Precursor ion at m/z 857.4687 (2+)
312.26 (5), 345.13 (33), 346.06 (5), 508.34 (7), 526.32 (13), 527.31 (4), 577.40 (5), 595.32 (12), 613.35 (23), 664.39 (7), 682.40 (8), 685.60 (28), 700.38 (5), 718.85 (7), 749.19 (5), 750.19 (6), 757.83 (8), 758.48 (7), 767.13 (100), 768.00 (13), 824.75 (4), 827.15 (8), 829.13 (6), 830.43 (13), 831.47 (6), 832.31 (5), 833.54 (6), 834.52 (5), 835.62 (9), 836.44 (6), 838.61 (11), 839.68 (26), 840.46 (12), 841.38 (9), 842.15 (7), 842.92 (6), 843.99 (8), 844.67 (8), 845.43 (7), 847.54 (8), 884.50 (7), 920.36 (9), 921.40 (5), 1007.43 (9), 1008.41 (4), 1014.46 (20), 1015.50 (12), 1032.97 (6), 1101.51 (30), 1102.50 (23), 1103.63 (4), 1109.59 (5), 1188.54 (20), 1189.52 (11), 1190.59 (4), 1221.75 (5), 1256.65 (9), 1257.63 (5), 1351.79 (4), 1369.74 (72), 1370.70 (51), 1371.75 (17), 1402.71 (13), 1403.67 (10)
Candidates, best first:
1) VVITLSSPSPQFIYY (prob. 0.90)
Intensity explained: 51% | Bond coverage: 8 of 14 | Observed mass: 1712.923 Da | Specificity: one end was not made by the enzyme | Order not fixed by the main ion series: V1-I3, T4-L5, P8-S9, P10-Q11
Annotation:
  312.26 b3
  345.13 y2
  508.34 b5-H2O
  526.32 b5
  527.31 b5 M+1
  595.32 b6-H2O
  613.35 b6
  682.40 b7-H2O
  700.38 b7
  830.43 y6
  831.47 y6 M+1
  884.50 b9
  1014.46 y8
  1015.50 y8 M+1
  1101.51 y9
  1102.50 y9 M+1
  1109.59 b11
  1188.54 y10
  1189.52 y10 M+1
  1256.65 b12
  1257.63 b12 M+1
  1351.79 b13-H2O
  1369.74 b13
  1370.70 b13 M+1
  1402.71 y12
  1403.67 y12 M+1

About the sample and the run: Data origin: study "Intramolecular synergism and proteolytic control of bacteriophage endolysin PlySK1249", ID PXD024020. Species in the dataset: Streptococcus agalactiae FSL S3-026 and Streptococcus dysgalactiae subsp. equisimilis SK1249. Proteolytic enzyme: trypsin. Fragment masses are of low resolution, good to about 0.5 m/z.